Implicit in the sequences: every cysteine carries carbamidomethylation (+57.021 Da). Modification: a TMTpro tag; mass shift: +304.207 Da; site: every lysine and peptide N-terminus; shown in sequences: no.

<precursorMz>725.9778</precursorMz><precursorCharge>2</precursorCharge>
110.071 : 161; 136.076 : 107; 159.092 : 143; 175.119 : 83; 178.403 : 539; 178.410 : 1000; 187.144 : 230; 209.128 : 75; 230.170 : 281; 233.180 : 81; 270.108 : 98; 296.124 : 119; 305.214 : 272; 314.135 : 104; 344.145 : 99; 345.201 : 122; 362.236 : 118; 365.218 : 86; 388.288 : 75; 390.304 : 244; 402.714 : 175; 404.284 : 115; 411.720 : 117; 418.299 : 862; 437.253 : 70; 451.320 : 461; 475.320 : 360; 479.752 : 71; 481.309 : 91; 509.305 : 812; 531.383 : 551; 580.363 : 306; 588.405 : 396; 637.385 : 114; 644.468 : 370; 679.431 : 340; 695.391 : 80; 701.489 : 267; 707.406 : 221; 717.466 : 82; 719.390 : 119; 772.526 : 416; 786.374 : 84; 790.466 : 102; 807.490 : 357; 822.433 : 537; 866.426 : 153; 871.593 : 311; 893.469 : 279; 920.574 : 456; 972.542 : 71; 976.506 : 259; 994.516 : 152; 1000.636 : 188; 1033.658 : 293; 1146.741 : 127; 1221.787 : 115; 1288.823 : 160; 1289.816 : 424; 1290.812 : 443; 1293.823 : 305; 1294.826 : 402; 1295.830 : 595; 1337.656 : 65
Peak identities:
mz,ion
451.320,y1
580.363,y2
679.431,y3
807.490,y4
920.574,y5
1033.658,y6
418.299,b1
531.383,b2
644.468,b3
772.526,b4
871.593,b5
1000.636,b6
790.466,y4-17
390.304,a1
717.466,precursor-17^2
305.214,intact tag
Call: LILQVEK
ID confidence: 99%
Next best: nothing close
Modified residues: only the fixed ones
Formula: C55[13C]14H121N11[15N]4O17
Monoisotopic mass: 1449.9416 Da
Share of listed intensity explained: 34%
Cleavages seen: 6 of 6
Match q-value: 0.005
From protein: Receptor-type tyrosine-protein phosphatase kappa (PTPRK, Q15262)
Taxon: Homo sapiens
Measured neutral mass: 1449.941 Da
Residues the ladder does not order: none

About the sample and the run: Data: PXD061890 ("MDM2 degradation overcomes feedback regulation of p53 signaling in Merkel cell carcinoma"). Sample: Homo sapiens. Cleavage enzyme: trypsin. Mass spectrometer Orbitrap Fusion Lumos, fragmentation HCD.